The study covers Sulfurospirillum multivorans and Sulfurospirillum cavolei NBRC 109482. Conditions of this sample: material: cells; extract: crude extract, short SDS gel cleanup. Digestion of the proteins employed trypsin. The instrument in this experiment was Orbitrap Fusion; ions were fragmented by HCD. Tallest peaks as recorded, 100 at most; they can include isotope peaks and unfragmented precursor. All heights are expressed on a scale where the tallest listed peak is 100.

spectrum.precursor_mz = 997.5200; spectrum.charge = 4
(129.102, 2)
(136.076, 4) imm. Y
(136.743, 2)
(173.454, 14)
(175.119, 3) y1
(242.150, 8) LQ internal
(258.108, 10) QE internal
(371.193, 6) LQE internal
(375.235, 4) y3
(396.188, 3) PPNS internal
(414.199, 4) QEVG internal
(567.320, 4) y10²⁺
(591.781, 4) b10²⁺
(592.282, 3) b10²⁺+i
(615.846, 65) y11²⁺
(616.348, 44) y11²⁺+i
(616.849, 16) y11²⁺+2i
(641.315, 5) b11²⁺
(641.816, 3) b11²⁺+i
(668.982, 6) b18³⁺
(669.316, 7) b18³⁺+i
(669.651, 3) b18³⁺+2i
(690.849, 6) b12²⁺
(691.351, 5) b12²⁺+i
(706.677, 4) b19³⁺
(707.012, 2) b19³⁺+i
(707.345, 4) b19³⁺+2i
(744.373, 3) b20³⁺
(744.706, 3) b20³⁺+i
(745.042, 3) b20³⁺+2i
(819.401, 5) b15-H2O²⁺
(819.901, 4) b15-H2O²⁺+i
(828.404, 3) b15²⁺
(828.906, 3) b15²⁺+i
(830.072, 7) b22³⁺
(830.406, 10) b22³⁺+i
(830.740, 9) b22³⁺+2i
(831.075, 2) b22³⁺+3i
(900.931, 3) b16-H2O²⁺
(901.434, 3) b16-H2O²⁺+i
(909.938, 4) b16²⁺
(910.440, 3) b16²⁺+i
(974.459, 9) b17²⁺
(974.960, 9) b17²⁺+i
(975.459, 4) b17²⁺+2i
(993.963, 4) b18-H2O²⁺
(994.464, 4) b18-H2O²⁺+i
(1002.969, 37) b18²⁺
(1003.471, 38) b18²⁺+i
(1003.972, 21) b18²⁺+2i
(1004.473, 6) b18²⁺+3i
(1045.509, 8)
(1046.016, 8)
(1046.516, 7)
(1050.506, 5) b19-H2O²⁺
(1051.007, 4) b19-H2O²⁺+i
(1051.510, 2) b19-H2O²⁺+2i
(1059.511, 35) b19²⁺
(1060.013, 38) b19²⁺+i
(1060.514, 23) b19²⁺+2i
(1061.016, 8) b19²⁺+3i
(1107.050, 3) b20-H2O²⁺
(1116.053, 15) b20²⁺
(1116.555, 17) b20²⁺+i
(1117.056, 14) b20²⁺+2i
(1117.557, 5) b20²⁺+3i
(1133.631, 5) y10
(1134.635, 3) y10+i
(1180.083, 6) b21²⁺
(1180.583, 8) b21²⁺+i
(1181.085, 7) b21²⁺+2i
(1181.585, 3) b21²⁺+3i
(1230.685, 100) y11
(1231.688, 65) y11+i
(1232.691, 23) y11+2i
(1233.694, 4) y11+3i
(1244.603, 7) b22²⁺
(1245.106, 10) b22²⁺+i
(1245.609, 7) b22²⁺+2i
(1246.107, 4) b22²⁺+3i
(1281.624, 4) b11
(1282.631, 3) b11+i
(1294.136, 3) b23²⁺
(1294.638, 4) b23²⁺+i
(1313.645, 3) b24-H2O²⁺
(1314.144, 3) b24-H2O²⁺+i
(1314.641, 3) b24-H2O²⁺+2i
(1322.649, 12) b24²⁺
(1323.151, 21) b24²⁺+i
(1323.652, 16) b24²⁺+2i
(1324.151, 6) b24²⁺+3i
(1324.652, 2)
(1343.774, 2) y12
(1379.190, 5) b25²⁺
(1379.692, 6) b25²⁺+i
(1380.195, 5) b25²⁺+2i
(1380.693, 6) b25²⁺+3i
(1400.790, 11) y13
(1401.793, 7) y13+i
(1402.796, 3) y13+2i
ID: ERFPSADEIHVVSSTYEGLLQEVGIPPNSYIAIVTR - 99%
PTMs: none; Elemental formula: C179H280N46O57; Monoisotopic mass: 3986.0425 Da; Mass error: +2.1 ppm; Matched intensity: 96%; Observed mass: 3986.051 Da; Residues the ladder does not order: E1-H10, S13-T15, P27-I33, V34-T35